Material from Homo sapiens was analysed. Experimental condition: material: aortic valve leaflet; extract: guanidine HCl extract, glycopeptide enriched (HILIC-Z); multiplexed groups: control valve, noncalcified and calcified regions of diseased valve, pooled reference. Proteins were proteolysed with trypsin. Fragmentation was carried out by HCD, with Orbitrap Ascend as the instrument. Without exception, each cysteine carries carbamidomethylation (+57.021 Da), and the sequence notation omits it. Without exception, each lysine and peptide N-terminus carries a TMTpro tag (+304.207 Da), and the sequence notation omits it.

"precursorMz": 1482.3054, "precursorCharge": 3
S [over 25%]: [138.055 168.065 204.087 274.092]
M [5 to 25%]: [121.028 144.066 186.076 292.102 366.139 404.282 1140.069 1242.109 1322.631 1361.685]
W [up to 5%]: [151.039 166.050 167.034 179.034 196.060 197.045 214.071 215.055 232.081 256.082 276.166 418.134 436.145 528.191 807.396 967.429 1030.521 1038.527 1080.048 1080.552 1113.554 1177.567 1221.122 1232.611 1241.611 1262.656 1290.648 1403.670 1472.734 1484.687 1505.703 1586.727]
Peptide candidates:
1. VCQDCPLLAPLN[Glycan:HexNAc4Hex6NeuAc2]DTR selected as M+2 [highly likely, 90%]
PTMs: an N-glycan of composition HexNAc4Hex6NeuAc2 on N12
Elemental formula: C171[13C]7H293N29[15N]2O94S2
Monoisotopic mass: 4441.8717 Da
Share of listed intensity explained: 87%
Bond coverage: 7 of 14
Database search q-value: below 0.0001
Species: Homo sapiens
Observed mass: 4443.894 Da (M+2 peak)
Fragment matches:
ox HexNAc fragment: 138.055
ox HexNAc fragment: 144.066
ox HexNAc-2H2O: 168.065
ox HexNAc-H2O: 186.076
ox HexNAc: 204.087
ox NeuAc-H2O: 274.092
y_2: 276.166
ox NeuAc: 292.102
ox HexHexNAc: 366.139
b_1: 404.282
ox Hex2HexNAc: 528.191
b_4: 807.396
b_5: 967.429
Y0++: 1038.527
Y1++: 1140.069
b_7: 1177.567
Y2++: 1241.611
Y2++ isotope: 1242.109
a_8: 1262.656
b_8: 1290.648
Y3++: 1322.631
b_9: 1361.685
Y4++: 1403.670
Y5++: 1484.687